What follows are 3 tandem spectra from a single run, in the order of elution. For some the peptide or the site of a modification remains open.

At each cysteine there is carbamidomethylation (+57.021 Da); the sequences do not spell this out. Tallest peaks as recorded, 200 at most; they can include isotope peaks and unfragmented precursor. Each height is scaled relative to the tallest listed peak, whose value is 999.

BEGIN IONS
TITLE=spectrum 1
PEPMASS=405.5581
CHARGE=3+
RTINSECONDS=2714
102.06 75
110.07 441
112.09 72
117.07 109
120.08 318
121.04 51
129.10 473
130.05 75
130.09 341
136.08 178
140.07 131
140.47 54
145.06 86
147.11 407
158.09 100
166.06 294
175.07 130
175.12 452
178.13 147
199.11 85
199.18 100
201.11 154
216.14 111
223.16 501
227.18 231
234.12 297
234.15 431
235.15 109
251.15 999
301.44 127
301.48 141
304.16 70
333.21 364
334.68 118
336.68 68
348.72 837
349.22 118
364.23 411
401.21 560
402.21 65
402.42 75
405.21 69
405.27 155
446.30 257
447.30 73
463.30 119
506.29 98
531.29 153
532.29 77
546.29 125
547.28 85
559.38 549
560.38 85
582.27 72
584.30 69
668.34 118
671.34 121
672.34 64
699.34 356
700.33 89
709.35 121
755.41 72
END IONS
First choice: not identified
Neutral mass: 1213.652 Da

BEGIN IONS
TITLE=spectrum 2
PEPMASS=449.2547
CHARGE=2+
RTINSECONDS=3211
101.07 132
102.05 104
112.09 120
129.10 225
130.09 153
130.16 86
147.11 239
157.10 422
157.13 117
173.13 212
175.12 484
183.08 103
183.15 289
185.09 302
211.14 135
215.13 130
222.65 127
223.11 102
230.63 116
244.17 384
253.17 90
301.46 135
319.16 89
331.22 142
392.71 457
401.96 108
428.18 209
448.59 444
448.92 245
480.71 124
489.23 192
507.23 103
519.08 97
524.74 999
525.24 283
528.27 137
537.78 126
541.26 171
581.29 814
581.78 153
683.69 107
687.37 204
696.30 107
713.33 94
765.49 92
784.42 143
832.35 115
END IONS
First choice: LPDSQIPK (85%)
Neutral mass: 896.495 Da
Fragment matches: 147.11 is y1, 244.17 is y2, 687.37 is y6, 784.42 is y7, 392.71 is y7++, 211.14 is b2, 541.26 is b5, 129.10 is y1-H2O, 130.09 is y1-NH3, 183.15 is a2, 428.18 is internal PDSQ, 101.07 is Q immonium

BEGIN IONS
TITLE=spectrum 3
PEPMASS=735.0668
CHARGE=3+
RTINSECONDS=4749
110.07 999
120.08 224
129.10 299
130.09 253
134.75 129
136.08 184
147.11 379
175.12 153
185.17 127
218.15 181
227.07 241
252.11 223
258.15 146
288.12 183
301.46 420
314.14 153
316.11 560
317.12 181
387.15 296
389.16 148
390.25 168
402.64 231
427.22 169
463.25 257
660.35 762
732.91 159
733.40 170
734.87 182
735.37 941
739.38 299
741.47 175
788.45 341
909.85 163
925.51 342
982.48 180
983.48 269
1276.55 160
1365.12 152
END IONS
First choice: FNHNLLPSEIIHKPELSSK (90%)
Neutral mass: 2202.179 Da
Fragment matches: 147.11 is y1, 660.35 is y6, 788.45 is y7, 925.51 is y8, 463.25 is y8++, 732.91 is y13++, 739.38 is b6, 129.10 is y1-H2O, 130.09 is y1-NH3, 252.11 is internal NH, 427.22 is internal LPSE, 110.07 is H immonium, 120.08 is F immonium

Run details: Origin (species): Sus scrofa domesticus. Digestion protease: trypsin. Acquisition: HCD on Q Exactive HF.